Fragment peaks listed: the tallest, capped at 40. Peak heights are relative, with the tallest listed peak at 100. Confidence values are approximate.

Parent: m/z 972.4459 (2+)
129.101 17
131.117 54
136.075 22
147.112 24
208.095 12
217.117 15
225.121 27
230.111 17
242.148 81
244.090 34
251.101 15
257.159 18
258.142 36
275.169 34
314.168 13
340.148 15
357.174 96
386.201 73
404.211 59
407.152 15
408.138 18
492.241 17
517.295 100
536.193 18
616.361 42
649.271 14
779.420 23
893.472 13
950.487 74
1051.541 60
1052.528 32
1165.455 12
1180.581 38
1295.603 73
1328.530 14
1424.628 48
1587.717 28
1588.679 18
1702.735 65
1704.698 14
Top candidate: IQDYEDETGNYVIEQK, 99%
PTMs: none
Elemental formula: C84H126N20O33
Mass error: -1.2 ppm
Explained intensity: 80%
Bond coverage: 13 of 15
From protein: Replication terminator protein (GXM18_17720, A0ABX6JAL7)
Organism: Blautia producta
Ion assignments: y1 = 147.112; y2 = 275.169; y3 = 404.211; y4 = 517.295; y5 = 616.361; y6 = 779.420; y7 = 893.472; y8 = 950.487; y9 = 1051.541; y10 = 1180.581; y11 = 1295.603; y13 = 1587.717; y14 = 1702.735; b2 = 242.148; b3 = 357.174; b10 = 1165.455; y1-H2O = 129.101; y2-H2O = 257.159; y2-NH3 = 258.142; y3-H2O = 386.201; b2-NH3 = 225.121; b3-NH3 = 340.148; int QD = 244.090; int QDY = 407.152; int DYE = 408.138; int QDYE = 536.193; imm. Y = 136.075

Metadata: Source organism: Blautia producta ATCC 27340 = DSM 2950. Digestion was done with trypsin. Fragmented by HCD.